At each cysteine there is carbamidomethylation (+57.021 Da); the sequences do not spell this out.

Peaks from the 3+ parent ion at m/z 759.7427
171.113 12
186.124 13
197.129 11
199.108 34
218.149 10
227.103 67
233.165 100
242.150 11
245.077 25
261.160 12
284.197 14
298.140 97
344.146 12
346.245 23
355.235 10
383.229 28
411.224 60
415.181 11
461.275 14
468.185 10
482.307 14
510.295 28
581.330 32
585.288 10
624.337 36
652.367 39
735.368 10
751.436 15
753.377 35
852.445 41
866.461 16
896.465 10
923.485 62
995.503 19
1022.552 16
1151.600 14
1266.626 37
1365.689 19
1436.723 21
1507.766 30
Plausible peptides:
#1 FIPEALVAAVDEVAVEYDKAK (confidence 0.99)
PTMs: none | Precursor mass error: +5.4 ppm | Explained intensity: 83% | Bonds covered: 14 of 20 | Source protein: Tryptophan synthase beta chain (trpB, A0ABY6I3M5) | Observed mass: 2276.206 Da
Assigned peaks:
- int. VA, 171.113
- int. PE-CO, 199.108
- y2, 218.149
- int. PE, 227.103
- a2, 233.165
- int. VAA, 242.150
- int. DE, 245.077
- b2, 261.160
- int. ALV, 284.197
- int. PEA, 298.140
- int. VDE, 344.146
- y3, 346.245
- int. ALVA, 355.235
- int. IPEA, 411.224
- int. AVDE, 415.181
- y4, 461.275
- int. PEALV, 510.295
- int. PEALVA, 581.330
- y5, 624.337
- y6-H2O, 735.368
- y6, 753.377
- y7, 852.445
- y8, 923.485
- y9, 1022.552
- y10, 1151.600
- y11, 1266.626
- y12, 1365.689
- y13, 1436.723
- y14, 1507.766

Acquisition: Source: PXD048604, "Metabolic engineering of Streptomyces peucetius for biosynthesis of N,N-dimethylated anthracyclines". The sample under study is from Streptomyces peucetius subsp. caesius. Proteins were subjected to digestion with trypsin. Tandem mass spectra were obtained on Q Exactive HF by means of HCD fragmentation.